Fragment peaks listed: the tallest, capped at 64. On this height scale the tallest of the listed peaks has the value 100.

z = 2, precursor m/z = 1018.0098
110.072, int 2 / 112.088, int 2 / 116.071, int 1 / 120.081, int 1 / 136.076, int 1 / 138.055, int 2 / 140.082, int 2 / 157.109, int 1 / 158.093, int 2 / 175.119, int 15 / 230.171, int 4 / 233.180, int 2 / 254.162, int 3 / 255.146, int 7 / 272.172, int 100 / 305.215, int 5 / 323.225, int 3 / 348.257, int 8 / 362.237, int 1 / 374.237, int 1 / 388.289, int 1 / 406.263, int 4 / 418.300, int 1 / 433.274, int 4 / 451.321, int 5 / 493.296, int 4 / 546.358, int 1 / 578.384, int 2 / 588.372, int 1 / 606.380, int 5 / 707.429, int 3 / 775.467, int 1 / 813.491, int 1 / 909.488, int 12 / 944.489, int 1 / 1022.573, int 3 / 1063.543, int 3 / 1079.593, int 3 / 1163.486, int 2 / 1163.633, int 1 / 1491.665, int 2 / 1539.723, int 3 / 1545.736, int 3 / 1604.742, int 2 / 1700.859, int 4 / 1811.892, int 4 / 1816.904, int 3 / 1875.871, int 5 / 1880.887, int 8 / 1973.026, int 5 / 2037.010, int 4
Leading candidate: [+304.2071]-TSITSDIGM[+15.9949]QFFDPR, 99%
Modifications: a TMTpro tag on the N-terminus and oxidation on M9; Chemical formula: C83[13C]7H140N20[15N]2O29S; Calculated mass: 2034.0053 Da; Mass error: -0.1 ppm; Bond coverage: 9 of 14; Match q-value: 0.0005; From protein: Beta-sarcoglycan (SGCB, Q16585); Protein positions: 160-174; Observed mass: 2034.005 Da
Identified fragments:
110.072, int 2 [none] / 112.088, int 2 [R-NH3 immonium] / 116.071, int 1 [none] / 120.081, int 1 [F immonium] / 136.076, int 1 [none] / 138.055, int 2 [none] / 140.082, int 2 [none] / 157.109, int 1 [y1-H2O] / 158.093, int 2 [y1-NH3] / 175.119, int 15 [y1] / 230.171, int 4 [none] / 233.180, int 2 [none] / 254.162, int 3 [y2-H2O] / 255.146, int 7 [y2-NH3] / 272.172, int 100 [y2] / 305.215, int 5 [tag ion] / 323.225, int 3 [none] / 348.257, int 8 [none] / 362.237, int 1 [none] / 374.237, int 1 [none] / 388.289, int 1 [none] / 406.263, int 4 [b1] / 418.300, int 1 [none] / 433.274, int 4 [none] / 451.321, int 5 [none] / 493.296, int 4 [b2] / 546.358, int 1 [none] / 578.384, int 2 [a3] / 588.372, int 1 [b3-H2O] / 606.380, int 5 [b3] / 707.429, int 3 [b4] / 775.467, int 1 [none] / 813.491, int 1 [none] / 909.488, int 12 [b6] / 944.489, int 1 [none] / 1022.573, int 3 [b7] / 1063.543, int 3 [none] / 1079.593, int 3 [b8] / 1163.486, int 2 [none] / 1163.633, int 1 [none] / 1491.665, int 2 [none] / 1539.723, int 3 [none] / 1545.736, int 3 [none] / 1604.742, int 2 [none] / 1700.859, int 4 [none] / 1811.892, int 4 [none] / 1816.904, int 3 [none] / 1875.871, int 5 [none] / 1880.887, int 8 [none] / 1973.026, int 5 [none] / 2037.010, int 4 [none]

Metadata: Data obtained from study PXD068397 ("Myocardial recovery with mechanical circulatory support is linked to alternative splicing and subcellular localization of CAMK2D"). Sample from Homo sapiens. Digestion of the proteins employed trypsin. Acquisition instrument: Q Exactive HF-X. The software merged each recognised isotope cluster into one peak at charge 1.